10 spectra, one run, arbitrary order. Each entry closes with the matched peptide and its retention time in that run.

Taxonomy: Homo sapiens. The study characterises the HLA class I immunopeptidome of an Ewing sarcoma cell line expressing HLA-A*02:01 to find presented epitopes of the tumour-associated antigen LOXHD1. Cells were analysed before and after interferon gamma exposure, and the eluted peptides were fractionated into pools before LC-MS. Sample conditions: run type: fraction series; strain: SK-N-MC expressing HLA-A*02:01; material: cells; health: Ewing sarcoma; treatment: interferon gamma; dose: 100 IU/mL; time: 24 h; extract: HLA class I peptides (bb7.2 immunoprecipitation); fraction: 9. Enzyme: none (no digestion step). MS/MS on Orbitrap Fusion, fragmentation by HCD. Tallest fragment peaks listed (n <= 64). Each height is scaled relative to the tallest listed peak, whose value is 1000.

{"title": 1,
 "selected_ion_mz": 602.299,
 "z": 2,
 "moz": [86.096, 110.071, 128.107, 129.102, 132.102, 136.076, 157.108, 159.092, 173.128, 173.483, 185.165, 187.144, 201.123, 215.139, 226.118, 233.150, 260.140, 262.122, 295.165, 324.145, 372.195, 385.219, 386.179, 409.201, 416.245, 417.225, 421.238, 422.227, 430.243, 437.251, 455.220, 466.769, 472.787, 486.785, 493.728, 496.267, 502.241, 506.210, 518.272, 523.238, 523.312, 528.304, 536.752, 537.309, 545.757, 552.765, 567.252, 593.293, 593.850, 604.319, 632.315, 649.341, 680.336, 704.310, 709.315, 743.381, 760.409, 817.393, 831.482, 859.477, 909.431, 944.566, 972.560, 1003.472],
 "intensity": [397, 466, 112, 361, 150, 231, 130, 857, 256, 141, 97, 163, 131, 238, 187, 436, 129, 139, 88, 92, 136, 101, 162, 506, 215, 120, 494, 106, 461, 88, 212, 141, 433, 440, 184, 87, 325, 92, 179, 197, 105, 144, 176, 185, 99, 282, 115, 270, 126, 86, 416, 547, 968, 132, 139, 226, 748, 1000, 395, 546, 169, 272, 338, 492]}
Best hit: VTWHGRGDYL
Probability: 99%
Interpreted peaks:
132.102 → y1
295.165 → y2
680.336 → y6
817.393 → y7
409.201 → y7(2+)
1003.472 → y8
502.241 → y8(2+)
552.765 → y9(2+)
201.123 → b2
909.431 → b8
455.220 → b8(2+)
536.752 → b9(2+)
493.728 → y8-NH3(2+)
173.128 → a2
593.293 → precursor-H2O(2+)
324.145 → internal WH
386.179 → internal GRGD
86.096 → L/I immonium
110.071 → H immonium
136.076 → Y immonium
159.092 → W immonium
RT: 45.8 min

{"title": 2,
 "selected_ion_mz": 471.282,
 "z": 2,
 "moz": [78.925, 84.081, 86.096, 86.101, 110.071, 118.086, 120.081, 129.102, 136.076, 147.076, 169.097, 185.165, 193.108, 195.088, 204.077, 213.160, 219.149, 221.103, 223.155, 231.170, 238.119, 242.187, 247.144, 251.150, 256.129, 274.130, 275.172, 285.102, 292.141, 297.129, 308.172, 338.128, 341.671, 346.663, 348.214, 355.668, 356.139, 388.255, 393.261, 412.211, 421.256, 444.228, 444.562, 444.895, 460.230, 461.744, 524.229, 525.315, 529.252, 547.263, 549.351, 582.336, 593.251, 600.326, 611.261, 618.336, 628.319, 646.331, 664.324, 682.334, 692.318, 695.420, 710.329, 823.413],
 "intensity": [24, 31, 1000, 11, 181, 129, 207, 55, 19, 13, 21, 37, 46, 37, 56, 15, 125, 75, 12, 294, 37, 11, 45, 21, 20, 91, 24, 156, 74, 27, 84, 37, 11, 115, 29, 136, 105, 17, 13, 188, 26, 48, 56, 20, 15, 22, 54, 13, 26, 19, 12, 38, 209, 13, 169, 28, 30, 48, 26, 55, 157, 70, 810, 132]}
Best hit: FVIGHLKGA
Probability: 99%
Interpreted peaks:
147.076 → y2
275.172 → y3
388.255 → y4
525.315 → y5
582.336 → y6
695.420 → y7
348.214 → y7(2+)
247.144 → b2
219.149 → a2
308.172 → internal IGH
421.256 → internal IGHL
84.081 → K-NH3 immonium
86.096 → L/I immonium
110.071 → H immonium
120.081 → F immonium
RT: 43.9 min

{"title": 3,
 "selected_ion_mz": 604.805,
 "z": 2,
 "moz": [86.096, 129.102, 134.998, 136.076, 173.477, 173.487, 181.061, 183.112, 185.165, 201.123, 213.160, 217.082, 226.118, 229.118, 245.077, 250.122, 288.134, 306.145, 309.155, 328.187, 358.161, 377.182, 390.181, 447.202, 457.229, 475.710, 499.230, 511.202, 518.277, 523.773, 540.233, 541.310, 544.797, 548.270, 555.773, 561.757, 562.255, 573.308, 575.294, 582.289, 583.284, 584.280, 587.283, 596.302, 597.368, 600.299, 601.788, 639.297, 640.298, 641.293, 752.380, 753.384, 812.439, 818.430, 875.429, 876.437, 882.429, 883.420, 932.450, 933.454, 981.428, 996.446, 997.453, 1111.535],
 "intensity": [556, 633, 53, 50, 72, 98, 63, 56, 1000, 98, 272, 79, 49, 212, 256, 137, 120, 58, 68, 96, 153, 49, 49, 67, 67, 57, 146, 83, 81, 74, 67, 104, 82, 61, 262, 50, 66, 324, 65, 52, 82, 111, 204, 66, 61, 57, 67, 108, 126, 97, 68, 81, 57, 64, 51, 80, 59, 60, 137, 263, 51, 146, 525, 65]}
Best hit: VLDELKNM(ox)KC
Probability: 99%
Interpreted peaks:
250.122 → y2
511.202 → y4
639.297 → y5
752.380 → y6
996.446 → y8
213.160 → b2
328.187 → b3
457.229 → b4
447.202 → y4-CH4SO
575.294 → y5-CH4SO
932.450 → y8-CH4SO
185.165 → a2
358.161 → internal LDE
390.181 → internal KNM(ox)
518.277 → internal KNM(ox)K
86.096 → L/I immonium
RT: 35.2 min

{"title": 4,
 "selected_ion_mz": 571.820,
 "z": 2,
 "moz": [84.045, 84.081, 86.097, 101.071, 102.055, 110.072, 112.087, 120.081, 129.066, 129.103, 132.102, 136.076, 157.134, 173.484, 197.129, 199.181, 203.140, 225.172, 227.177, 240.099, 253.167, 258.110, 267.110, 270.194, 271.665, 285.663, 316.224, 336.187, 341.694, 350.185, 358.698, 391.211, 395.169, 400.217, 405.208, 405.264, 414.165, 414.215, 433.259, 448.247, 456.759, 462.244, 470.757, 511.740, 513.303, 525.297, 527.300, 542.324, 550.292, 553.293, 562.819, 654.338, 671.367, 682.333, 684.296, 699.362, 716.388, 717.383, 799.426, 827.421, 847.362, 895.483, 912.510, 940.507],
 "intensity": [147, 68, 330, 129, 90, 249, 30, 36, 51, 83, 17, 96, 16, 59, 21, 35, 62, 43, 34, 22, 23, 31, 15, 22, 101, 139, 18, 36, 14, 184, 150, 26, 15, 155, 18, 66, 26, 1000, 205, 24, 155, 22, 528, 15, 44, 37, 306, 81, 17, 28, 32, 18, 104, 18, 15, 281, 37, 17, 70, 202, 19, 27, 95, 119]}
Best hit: RLYHEQLLA
Probability: 99%
Interpreted peaks:
203.140 → y2
316.224 → y3
270.194 → b2
433.259 → b3
285.663 → b4(2+)
699.362 → b5
350.185 → b5(2+)
827.421 → b6
414.215 → b6(2+)
940.507 → b7
470.757 → b7(2+)
527.300 → b8(2+)
253.167 → b2-NH3
553.293 → b4-NH3
682.333 → b5-NH3
405.208 → b6-H2O(2+)
462.244 → b7-NH3(2+)
405.264 → a3
671.367 → a5
799.426 → a6
912.510 → a7
562.819 → precursor-H2O(2+)
199.181 → internal LL-CO
227.177 → internal LL
240.099 → internal EQ-H2O
258.110 → internal EQ
267.110 → internal HE
395.169 → internal HEQ
84.045 → E-H2O immonium
86.097 → L/I immonium
101.071 → Q immonium
102.055 → E immonium
110.072 → H immonium
112.087 → R-NH3 immonium
136.076 → Y immonium
RT: 46.0 min

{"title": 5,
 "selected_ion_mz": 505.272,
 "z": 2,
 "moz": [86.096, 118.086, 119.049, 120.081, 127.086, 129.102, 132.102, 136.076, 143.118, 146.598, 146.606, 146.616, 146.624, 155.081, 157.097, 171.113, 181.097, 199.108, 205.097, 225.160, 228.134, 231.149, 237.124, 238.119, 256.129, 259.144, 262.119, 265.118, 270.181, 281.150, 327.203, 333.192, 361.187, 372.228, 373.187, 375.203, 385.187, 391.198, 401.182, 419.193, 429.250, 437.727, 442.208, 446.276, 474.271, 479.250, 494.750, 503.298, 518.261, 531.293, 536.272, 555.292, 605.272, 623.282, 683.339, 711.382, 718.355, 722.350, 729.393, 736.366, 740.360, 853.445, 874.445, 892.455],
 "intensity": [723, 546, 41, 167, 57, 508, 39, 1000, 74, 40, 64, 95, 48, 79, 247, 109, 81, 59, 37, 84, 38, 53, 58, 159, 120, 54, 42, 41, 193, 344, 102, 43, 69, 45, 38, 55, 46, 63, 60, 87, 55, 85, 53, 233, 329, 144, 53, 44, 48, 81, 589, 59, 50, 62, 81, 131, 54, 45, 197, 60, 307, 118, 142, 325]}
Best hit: GVLGFGPTYV
Probability: 99%
Interpreted peaks:
118.086 → y1
281.150 → y2
479.250 → y4
536.272 → y5
683.339 → y6
740.360 → y7
853.445 → y8
157.097 → b2
270.181 → b3
327.203 → b4
474.271 → b5
531.293 → b6
729.393 → b8
892.455 → b9
518.261 → y5-H2O
722.350 → y7-H2O
711.382 → b8-H2O
874.445 → b9-H2O
129.102 → a2
446.276 → a5
503.298 → a6
127.086 → internal GP-CO
143.118 → internal LG-CO
155.081 → internal GP
171.113 → internal LG
181.097 → internal PT-H2O
199.108 → internal PT
205.097 → internal GF
237.124 → internal TY-CO
238.119 → internal GPT-H2O
256.129 → internal GPT
262.119 → internal GFG
265.118 → internal TY
375.203 → internal LGFG
419.193 → internal GPTY
86.096 → L/I immonium
120.081 → F immonium
136.076 → Y immonium
RT: 94.6 min

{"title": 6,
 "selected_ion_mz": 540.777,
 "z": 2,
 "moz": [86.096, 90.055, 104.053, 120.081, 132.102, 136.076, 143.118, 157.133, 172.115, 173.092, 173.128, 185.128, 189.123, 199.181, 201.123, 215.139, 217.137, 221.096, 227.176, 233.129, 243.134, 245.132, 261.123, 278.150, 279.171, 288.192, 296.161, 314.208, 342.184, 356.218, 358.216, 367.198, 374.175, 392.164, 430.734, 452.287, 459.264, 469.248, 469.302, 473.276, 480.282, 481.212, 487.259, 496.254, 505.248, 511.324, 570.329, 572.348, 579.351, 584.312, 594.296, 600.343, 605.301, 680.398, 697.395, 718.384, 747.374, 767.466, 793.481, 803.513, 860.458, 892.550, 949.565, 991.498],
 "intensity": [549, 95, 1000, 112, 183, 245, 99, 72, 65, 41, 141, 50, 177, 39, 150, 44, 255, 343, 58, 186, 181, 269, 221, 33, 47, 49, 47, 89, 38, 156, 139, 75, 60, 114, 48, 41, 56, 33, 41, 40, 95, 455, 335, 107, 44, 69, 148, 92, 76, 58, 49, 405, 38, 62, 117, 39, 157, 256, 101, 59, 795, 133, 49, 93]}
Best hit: MLLEIPYMA
Probability: 99%
Interpreted peaks:
90.055 → y1
221.096 → y2
481.212 → y4
594.296 → y5
245.132 → b2
358.216 → b3
487.259 → b4
600.343 → b5
697.395 → b6
860.458 → b7
991.498 → b8
469.248 → b4-H2O
217.137 → a2
459.264 → a4
572.348 → a5
199.181 → internal LL-CO
215.139 → internal LE-CO
227.176 → internal LL
233.129 → internal PY-CO
243.134 → internal LE
261.123 → internal PY
356.218 → internal LLE
392.164 → internal PYM
469.302 → internal LLEI
505.248 → internal IPYM
86.096 → L/I immonium
104.053 → M immonium
136.076 → Y immonium
Looks chimeric with: SLLPPTALVGL/2 at m/z 540.84, with y1 132.102, y2 189.123, b2 201.123, y3 288.192, b3 314.208, b7 680.398, y8 767.466, b8 793.481, b9 892.550
RT: 109.1 min

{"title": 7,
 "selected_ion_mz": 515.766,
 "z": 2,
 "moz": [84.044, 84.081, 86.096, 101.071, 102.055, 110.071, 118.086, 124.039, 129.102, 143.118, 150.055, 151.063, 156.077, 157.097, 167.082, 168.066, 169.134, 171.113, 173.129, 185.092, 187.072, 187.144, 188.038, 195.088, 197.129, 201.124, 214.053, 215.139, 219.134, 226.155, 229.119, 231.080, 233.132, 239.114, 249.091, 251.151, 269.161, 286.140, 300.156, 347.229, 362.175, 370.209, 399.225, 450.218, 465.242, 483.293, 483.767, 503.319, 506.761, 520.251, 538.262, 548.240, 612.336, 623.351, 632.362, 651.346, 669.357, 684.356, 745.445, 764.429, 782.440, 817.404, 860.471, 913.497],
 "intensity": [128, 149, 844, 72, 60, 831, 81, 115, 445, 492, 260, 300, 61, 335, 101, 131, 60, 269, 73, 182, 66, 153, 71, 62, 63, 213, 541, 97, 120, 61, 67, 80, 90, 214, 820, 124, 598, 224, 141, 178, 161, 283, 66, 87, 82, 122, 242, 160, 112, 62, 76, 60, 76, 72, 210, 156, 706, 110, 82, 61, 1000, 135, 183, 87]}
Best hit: TM(ox)LGEITHL
Probability: 99%
Interpreted peaks:
269.161 → y2
370.209 → y3
483.293 → y4
612.336 → y5
669.357 → y6
782.440 → y7
465.242 → y8(2+)
249.091 → b2
362.175 → b3
548.240 → b5
450.218 → b8(2+)
251.151 → y2-H2O
651.346 → y6-H2O
764.429 → y7-H2O
185.092 → b2-CH4SO
231.080 → b2-H2O
483.767 → precursor-CH4SO(2+)
506.761 → precursor-H2O(2+)
187.072 → internal GE
187.144 → internal IT-CO
197.129 → internal IT-H2O
215.139 → internal IT
239.114 → internal TH
300.156 → internal LGE
84.044 → E-H2O immonium
86.096 → L/I immonium
102.055 → E immonium
110.071 → H immonium
Looks chimeric with: GLDIEGVKTV/2 at m/z 515.79, with y1 118.086, b2 171.113, y2 219.134, b3 286.140, y3 347.229, b4 399.225, y5 503.319, y6 632.362, b7 684.356, y7 745.445, y8 860.471, b9 913.497
RT: 59.9 min

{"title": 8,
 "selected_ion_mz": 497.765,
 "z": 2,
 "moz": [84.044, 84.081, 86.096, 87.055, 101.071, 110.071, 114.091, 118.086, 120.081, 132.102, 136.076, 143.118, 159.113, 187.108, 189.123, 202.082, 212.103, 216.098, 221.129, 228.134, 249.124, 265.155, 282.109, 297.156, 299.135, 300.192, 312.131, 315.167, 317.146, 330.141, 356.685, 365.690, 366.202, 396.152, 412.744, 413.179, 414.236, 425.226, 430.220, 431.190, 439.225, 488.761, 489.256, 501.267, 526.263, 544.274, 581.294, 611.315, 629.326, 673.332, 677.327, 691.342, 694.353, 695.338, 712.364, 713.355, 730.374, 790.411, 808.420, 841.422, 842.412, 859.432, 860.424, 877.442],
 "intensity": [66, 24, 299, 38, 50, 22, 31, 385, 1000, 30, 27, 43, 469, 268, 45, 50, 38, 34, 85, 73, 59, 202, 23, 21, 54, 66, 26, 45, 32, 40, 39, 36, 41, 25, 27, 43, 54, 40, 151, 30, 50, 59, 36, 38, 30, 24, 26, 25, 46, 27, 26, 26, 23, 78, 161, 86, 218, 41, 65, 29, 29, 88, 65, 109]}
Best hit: SVINSQTFV
Probability: 99%
Interpreted peaks:
118.086 → y1
265.155 → y2
366.202 → y3
581.294 → y5
695.338 → y6
808.420 → y7
187.108 → b2
300.192 → b3
414.236 → b4
501.267 → b5
629.326 → b6
730.374 → b7
877.442 → b8
677.327 → y6-H2O
790.411 → y7-H2O
611.315 → b6-H2O
712.364 → b7-H2O
859.432 → b8-H2O
860.424 → b8-NH3
159.113 → a2
488.761 → precursor-H2O(2+)
489.256 → precursor-NH3(2+)
202.082 → internal NS
216.098 → internal SQ
221.129 → internal TF-CO
228.134 → internal IN
249.124 → internal TF
297.156 → internal INS-H2O
299.135 → internal SQT-H2O
312.131 → internal NSQ-H2O
315.167 → internal INS
317.146 → internal SQT
330.141 → internal NSQ
431.190 → internal NSQT
84.044 → Q-NH3 immonium
86.096 → L/I immonium
87.055 → N immonium
101.071 → Q immonium
120.081 → F immonium
RT: 69.3 min

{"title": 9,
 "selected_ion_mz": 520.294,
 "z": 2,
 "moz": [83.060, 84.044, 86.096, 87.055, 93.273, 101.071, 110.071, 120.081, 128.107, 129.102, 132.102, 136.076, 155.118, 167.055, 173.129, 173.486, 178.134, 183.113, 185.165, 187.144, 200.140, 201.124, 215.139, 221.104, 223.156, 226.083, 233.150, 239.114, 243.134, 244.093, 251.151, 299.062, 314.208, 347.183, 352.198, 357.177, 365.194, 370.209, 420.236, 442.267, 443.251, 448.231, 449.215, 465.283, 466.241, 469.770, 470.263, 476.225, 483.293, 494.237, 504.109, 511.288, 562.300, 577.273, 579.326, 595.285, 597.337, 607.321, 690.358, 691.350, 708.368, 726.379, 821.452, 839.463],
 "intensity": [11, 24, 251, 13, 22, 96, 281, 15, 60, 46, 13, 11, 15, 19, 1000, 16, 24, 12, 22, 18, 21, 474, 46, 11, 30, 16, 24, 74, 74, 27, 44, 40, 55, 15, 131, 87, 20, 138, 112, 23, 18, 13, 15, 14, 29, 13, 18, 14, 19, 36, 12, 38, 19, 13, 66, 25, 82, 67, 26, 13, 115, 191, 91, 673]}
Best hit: TVIENIHTI
Probability: 99%
Interpreted peaks:
132.102 → y1
233.150 → y2
370.209 → y3
483.293 → y4
597.337 → y5
726.379 → y6
839.463 → y7
420.236 → y7(2+)
469.770 → y8(2+)
201.124 → b2
314.208 → b3
443.251 → b4
215.139 → y2-H2O
352.198 → y3-H2O
465.283 → y4-H2O
579.326 → y5-H2O
708.368 → y6-H2O
821.452 → y7-H2O
183.113 → b2-H2O
173.129 → a2
511.288 → precursor-H2O(2+)
221.104 → internal HT-H2O
223.156 → internal IH-CO
226.083 → internal EN-H2O
239.114 → internal HT
243.134 → internal IE
244.093 → internal EN
251.151 → internal IH
357.177 → internal IEN
365.194 → internal NIH
466.241 → internal NIHT
470.263 → internal IENI
494.237 → internal ENIH
84.044 → E-H2O immonium
86.096 → L/I immonium
87.055 → N immonium
110.071 → H immonium
RT: 55.8 min

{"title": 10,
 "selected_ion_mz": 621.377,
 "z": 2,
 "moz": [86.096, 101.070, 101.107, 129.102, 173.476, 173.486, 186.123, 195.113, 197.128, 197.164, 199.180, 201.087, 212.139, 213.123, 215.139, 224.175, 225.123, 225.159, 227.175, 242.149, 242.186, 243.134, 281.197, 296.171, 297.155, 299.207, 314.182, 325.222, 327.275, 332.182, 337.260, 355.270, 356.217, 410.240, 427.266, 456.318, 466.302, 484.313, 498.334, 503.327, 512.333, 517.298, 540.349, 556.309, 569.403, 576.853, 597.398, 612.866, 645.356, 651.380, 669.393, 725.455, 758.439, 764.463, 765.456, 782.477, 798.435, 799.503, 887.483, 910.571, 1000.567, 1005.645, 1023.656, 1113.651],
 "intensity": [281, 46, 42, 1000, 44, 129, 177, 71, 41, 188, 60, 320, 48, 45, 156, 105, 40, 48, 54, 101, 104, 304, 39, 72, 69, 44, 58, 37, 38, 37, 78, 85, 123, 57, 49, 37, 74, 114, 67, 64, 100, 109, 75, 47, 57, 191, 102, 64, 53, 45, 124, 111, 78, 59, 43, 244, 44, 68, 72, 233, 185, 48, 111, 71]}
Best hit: KLLEIQGKIEA
Probability: 99%
Interpreted peaks:
332.182 → y3
517.298 → y5
645.356 → y6
758.439 → y7
887.483 → y8
1000.567 → y9
1113.651 → y10
242.186 → b2
355.270 → b3
484.313 → b4
597.398 → b5
725.455 → b6
782.477 → b7
910.571 → b8
1023.656 → b9
512.333 → b9(2+)
576.853 → b10(2+)
201.087 → y2-H2O
224.175 → b2-H2O
225.159 → b2-NH3
337.260 → b3-H2O
466.302 → b4-H2O
764.463 → b7-H2O
765.456 → b7-NH3
1005.645 → b9-H2O
503.327 → b9-H2O(2+)
101.107 → a1
327.275 → a3
456.318 → a4
569.403 → a5
612.866 → precursor-NH3(2+)
186.123 → internal GK
199.180 → internal LL-CO
215.139 → internal LE-CO
225.123 → internal LE-H2O
227.175 → internal LL
242.149 → internal IQ
243.134 → internal LE
299.207 → internal GKI
314.182 → internal QGK
356.217 → internal LLE
427.266 → internal IQGK
86.096 → L/I immonium
101.070 → Q immonium
RT: 51.5 min